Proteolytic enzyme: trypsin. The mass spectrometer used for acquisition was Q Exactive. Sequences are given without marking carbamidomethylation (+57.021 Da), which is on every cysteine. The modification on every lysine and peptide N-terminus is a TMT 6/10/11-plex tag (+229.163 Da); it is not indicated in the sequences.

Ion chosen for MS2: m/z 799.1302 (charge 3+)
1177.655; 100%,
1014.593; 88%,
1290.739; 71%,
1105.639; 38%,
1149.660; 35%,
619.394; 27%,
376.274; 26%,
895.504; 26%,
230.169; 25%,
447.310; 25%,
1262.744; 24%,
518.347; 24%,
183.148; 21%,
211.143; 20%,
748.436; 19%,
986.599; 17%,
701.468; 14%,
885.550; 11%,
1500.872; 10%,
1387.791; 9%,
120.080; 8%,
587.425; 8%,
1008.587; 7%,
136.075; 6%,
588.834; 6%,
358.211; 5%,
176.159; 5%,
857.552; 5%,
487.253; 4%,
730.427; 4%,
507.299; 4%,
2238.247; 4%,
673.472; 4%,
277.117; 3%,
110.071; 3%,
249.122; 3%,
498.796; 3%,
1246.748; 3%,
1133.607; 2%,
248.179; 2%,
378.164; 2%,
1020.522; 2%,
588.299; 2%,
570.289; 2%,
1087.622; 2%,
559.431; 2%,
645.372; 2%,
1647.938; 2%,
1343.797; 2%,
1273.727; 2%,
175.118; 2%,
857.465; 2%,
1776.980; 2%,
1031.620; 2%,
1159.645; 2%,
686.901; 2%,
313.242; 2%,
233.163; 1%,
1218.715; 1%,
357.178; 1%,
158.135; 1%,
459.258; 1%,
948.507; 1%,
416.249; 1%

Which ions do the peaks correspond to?
imm(F) 120.080, imm(Y) 136.075, internal LP-CO 183.148, internal LP 211.143, intact tag 230.169, internal FE-CO 249.122, internal FE 277.117, internal PLF 358.211, y1 376.274, internal FET 378.164, y2 447.310, internal PLFE 487.253, b5-H2O++ 498.796, y3 518.347, a1 559.431, b1 587.425, internal PLFET 588.299, y4 619.394, a2 673.472, b2 701.468, y5-H2O 730.427, y5 748.436, a4 857.552, b4 885.550, y6 895.504, a5 986.599, y7 1008.587, b5 1014.593, y8-H2O 1087.622, y8 1105.639, a6 1149.660, b6-H2O 1159.645, b6 1177.655, y9 1218.715, a7 1262.744, b7 1290.739, b8 1387.791, b9 1500.872, b10 1647.938, b11 1776.980

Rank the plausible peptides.
KNPSEYLPLFETAAK
ID confidence: almost certain
Runners-up: n/a

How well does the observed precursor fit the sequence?
Theoretical m/z = 799.1329, thus error = -3.3 ppm.

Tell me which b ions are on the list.
b1, b2, b4, b5, b6, b7, b8, b9, b10 and b11.